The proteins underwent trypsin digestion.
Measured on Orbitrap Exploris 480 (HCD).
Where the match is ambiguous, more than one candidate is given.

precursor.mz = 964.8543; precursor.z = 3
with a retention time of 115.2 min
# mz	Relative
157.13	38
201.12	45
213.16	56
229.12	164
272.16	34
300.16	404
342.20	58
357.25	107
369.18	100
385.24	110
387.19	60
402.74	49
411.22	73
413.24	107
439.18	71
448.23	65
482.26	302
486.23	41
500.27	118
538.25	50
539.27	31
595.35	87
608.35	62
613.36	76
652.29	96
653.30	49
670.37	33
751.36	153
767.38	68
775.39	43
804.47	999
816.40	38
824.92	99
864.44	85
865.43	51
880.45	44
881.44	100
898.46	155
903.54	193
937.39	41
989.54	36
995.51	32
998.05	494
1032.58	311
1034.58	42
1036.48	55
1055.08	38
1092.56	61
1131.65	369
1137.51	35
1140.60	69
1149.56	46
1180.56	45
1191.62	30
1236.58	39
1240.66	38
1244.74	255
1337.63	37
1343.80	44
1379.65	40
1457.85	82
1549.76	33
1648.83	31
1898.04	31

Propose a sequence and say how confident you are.
IDAISIGNNPPEDVNVIVEVPVGGHPIK (confidence 0.99)

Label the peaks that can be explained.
{"a2": 201.12, "int VI": 213.16, "b2": 229.12, "a3": 272.16, "b3": 300.16, "int IVE": 342.20, "y3": 357.25, "a4": 385.24, "int DAIS": 387.19, "y8++": 402.74, "b4": 413.24, "int PPED": 439.18, "int PVGGH": 448.23, "b5-H2O": 482.26, "b5": 500.27, "int PPEDV": 538.25, "b6-H2O": 595.35, "y6": 608.35, "b6": 613.36, "y8": 804.47, "b9-H2O": 880.45, "b9-NH3": 881.44, "b9": 898.46, "y9": 903.54, "y19-NH3++": 989.54, "b10": 995.51, "y19++": 998.05, "y10": 1032.58, "y20++": 1055.08, "b11": 1092.56, "y11": 1131.65, "y22++": 1140.60, "y24++": 1240.66, "y12": 1244.74, "y13": 1343.80, "y14": 1457.85, "b15": 1549.76, "b16": 1648.83, "y18": 1898.04}

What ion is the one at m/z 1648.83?
The annotation at m/z 1648.83 is b16, which stands for the first 16 residues (IDAISIGNNPPEDVNV), charge 1+.

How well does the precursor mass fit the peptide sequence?
Error +0.6 ppm vs. calculated m/z 964.8537.

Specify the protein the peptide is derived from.
Inorganic pyrophosphatase (ppa, Q1MAP8, Rhizobium johnstonii), residues 3 to 30; the same sequence is also encoded elsewhere (other genes: 1).